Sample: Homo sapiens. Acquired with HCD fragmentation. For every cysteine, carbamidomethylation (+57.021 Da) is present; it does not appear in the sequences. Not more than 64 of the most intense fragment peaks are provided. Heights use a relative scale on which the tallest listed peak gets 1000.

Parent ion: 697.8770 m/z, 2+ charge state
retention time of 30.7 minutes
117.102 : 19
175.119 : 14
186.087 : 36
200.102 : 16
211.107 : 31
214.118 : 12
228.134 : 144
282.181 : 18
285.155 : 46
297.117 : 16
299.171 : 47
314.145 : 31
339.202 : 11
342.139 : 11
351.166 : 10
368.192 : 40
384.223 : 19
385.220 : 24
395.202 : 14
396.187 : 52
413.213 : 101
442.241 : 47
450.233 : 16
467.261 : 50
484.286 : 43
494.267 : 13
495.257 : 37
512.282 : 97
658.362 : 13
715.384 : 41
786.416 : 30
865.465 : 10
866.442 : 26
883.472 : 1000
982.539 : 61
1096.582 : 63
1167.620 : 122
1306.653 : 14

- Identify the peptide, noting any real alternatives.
  VQANVPAGGQAQVR 0.99

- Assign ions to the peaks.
  175.119  y1
186.087  internal AN
200.102  internal QA
211.107  b2-17
214.118  internal NV
228.134  b2
285.155  internal ANV
299.171  b3
314.145  internal QAN
385.220  y3-17
395.202  b4-18
396.187  b4-17
413.213  b4
442.241  y9^2+
484.286  a5
494.267  b5-18
495.257  b5-17
512.282  b5
658.362  y6
715.384  y7
786.416  y8
866.442  y9-17
883.472  y9
982.539  y10
1096.582  y11
1167.620  y12

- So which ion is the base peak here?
  What appears at m/z 883.472 is y9, namely the last 9 residues (PAGGQAQVR), charge 1+.